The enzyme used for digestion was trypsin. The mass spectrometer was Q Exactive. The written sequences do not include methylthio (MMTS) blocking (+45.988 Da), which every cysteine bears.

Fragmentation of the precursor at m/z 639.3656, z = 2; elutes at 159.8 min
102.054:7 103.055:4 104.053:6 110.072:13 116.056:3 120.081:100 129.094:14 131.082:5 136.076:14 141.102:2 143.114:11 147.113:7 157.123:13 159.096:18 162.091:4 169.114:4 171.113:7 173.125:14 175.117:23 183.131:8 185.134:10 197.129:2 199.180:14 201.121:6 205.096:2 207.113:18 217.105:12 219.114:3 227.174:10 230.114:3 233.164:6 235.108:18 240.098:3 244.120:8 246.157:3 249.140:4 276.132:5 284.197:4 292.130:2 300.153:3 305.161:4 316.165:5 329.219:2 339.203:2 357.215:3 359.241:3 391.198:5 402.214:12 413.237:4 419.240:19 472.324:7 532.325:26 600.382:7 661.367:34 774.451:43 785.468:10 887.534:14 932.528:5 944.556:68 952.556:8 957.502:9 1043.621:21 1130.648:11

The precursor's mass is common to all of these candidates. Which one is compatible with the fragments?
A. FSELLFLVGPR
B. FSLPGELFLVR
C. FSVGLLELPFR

Pick C, FSVGLLELPFR. Ion types: b and y; matched: 4 for A, 4 for B and 11 for C.

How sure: almost certain
Peaks accounted for: immonium E 102.054; immonium F 120.081; internal-GL 171.113; y1+ 175.117; internal-LL-CO 199.180; a2+ 207.113; internal-LL 227.174; b2+ 235.108; internal-GLL 284.197; y2-NH3+ 305.161; b3-H2O+ 316.165; internal-SVGL 357.215; b4+ 391.198; y3-NH3+ 402.214; internal-GLLE 413.237; y3+ 419.240; y4+ 532.325; y5+ 661.367; y6+ 774.451; y7+ 887.534; y8+ 944.556; y9+ 1043.621; y10+ 1130.648